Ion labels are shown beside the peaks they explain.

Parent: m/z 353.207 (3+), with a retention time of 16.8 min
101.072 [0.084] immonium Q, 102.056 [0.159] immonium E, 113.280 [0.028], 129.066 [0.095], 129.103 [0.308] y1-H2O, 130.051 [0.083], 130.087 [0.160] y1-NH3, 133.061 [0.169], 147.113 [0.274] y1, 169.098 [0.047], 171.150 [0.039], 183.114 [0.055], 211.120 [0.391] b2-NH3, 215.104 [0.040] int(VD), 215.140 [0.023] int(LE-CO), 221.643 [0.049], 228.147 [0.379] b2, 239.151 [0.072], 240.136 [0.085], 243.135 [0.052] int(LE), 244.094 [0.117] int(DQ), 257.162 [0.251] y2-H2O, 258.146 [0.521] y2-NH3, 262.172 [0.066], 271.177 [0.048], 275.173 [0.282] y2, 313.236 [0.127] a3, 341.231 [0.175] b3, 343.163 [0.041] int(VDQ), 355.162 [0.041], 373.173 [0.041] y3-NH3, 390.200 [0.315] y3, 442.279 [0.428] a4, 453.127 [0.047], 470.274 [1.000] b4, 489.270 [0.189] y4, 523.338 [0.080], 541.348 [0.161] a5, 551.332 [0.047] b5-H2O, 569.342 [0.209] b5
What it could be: {"ARLEVVDQK": "99%"}
Modifications: none
Formula: C45H80N14O15
Share of listed intensity explained: 85%
Bond coverage: 7 of 8
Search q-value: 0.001
Protein: Growth/differentiation factor 10 (GDF10, P55107)
Location: 104-112
Precursor neutral mass: 1056.599 Da
Residues whose order the peaks leave open: A1-R2

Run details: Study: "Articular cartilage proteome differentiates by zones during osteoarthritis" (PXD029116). The sample was sourced from Homo sapiens. The digestion used trypsin. Source instrument: Q Exactive.